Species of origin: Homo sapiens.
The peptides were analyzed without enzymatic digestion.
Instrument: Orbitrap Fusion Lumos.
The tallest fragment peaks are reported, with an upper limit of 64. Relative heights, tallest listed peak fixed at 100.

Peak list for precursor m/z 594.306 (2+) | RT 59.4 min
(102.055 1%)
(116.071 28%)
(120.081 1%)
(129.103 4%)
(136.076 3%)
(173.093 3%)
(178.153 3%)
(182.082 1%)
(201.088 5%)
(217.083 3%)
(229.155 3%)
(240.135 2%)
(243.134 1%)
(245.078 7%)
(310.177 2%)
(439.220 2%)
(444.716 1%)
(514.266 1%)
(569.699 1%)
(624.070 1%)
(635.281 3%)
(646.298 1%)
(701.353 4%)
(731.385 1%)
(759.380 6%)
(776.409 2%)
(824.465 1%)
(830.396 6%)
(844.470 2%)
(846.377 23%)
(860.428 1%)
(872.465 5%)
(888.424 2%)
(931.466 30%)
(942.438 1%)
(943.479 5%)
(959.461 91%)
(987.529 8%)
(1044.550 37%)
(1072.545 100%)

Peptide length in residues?
It has 10 residues.

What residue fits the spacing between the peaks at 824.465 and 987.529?
Here the gap is 163.064, a match for tyrosine (Y) with its residue mass of 163.063.

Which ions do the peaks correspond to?
116.071 is y1, 229.155 is y2, 824.465 is y7, 987.529 is y8, 201.088 is b2, 635.281 is b5, 846.377 is b7, 959.461 is b8, 1072.545 is b9, 942.438 is b8-NH3, 173.093 is a2, 931.466 is a8, 1044.550 is a9, 102.055 is immonium E, 136.076 is immonium Y

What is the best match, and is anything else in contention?
AEYDRPNLLP
How sure: 0.99

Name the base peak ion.
m/z 1072.545 = b9; the first 9 residues (AEYDRPNLL), charge 1+.